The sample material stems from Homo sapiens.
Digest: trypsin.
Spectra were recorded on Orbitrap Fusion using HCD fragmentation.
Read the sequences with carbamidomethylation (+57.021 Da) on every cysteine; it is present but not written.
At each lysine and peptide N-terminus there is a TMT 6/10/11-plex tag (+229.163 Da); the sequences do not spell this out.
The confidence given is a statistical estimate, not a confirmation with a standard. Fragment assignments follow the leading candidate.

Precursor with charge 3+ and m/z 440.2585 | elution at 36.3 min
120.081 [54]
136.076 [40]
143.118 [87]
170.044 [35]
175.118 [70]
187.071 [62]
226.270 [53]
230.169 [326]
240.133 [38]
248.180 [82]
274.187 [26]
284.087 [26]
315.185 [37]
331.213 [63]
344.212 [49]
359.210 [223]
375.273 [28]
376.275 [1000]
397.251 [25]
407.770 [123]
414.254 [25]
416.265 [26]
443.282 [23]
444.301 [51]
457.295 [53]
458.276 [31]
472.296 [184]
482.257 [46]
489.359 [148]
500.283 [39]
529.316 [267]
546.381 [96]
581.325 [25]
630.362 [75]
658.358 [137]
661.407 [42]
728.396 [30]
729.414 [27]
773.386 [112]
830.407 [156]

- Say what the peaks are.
  y1: 376.275
y2: 489.359
y3: 546.381
y4: 661.407
b1: 359.210
b2: 472.296
b3: 529.316
b4: 658.358
b5: 773.386
b6: 830.407
a2: 444.301
a4: 630.362
internal GE: 187.071
intact tag: 230.169

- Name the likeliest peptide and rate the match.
  - ELGEDGLK - 99%

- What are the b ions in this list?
  b1, b2, b3, b4, b5 and b6.

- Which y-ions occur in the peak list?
  y1, y2, y3 and y4.

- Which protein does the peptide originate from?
  Aldehyde dehydrogenase X, mitochondrial (ALDH1B1, P30837), residues 493 to 500.